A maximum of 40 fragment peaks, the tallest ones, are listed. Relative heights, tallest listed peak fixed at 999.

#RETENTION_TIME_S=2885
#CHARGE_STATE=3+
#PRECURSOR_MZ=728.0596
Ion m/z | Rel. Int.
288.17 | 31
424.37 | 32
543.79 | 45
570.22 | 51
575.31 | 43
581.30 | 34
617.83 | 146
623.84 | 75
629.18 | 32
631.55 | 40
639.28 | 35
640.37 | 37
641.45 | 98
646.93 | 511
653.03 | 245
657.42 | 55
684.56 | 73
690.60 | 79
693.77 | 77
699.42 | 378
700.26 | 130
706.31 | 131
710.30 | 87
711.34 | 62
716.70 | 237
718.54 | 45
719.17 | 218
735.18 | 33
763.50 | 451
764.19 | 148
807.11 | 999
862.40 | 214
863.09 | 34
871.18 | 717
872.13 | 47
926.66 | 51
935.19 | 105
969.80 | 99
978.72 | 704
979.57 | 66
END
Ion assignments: y9++ = 543.79 | y12++ +PVD = 699.42 | y13++ +A = 735.18 | y14++ +G = 763.50 | y15++ +S = 807.11 | y16++ +Q = 871.18 | y17++ +Q = 935.19 | y17+++ = 623.84 | y18++ +S = 978.72 | y18+++ = 653.03 | b5 = 570.22 | b6 +S = 657.42 | b14++ = 706.31 | y17-H2O+++ = 617.83 | b4-H2O = 424.37 | b6-H2O = 639.28 | b6-NH3 = 640.37 | y18-H2O++ or y18-NH3++ = 969.80
Likeliest peptide: LLSQQSGAPVDSVQQALRER (90%)
Molecular formula: C91H156N30O32
Cleavages seen: 9 of 19

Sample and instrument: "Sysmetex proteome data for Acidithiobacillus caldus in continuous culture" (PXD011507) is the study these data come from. The sample material stems from Acidithiobacillus caldus. Sample conditions: strain: DSM 8584; genome: GCF_000175575.2; setting: axenic continuous culture, 38 °C; medium: Mackintosh basal salt medium with 5 mM potassium tetrathionate, pH 2.0. Enzyme used for proteolysis: trypsin. Instrument: LTQ Orbitrap Elite (fragmentation by CID). The fragment scans are low resolution (about ±0.5 m/z).